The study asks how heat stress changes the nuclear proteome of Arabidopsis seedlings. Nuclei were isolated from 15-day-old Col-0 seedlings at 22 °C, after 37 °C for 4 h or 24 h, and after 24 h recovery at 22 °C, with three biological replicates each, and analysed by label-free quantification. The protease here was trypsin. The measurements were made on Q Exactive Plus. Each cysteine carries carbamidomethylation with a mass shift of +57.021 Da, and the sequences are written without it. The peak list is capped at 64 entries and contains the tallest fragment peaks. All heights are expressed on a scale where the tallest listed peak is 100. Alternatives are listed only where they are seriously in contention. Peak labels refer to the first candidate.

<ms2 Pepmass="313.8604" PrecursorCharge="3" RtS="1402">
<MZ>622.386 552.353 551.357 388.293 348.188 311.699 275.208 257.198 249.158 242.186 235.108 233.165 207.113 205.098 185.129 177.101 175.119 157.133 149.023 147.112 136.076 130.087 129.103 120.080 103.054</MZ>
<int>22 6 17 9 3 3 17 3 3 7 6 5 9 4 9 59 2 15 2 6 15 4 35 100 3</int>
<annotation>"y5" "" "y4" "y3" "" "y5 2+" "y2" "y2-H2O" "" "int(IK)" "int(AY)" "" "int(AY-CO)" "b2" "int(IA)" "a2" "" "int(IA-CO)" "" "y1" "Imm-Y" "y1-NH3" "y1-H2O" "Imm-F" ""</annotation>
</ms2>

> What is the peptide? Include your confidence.
GFIAYIKK
ID confidence: 99%

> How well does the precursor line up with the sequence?
The calculated m/z equals 313.8603; accordingly, the error equals +0.5 ppm.

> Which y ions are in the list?
y1, y2, y3, y4 and y5.

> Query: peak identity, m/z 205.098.
m/z 205.098 is identified as b2, representing the first 2 residues (GF), charge 1+.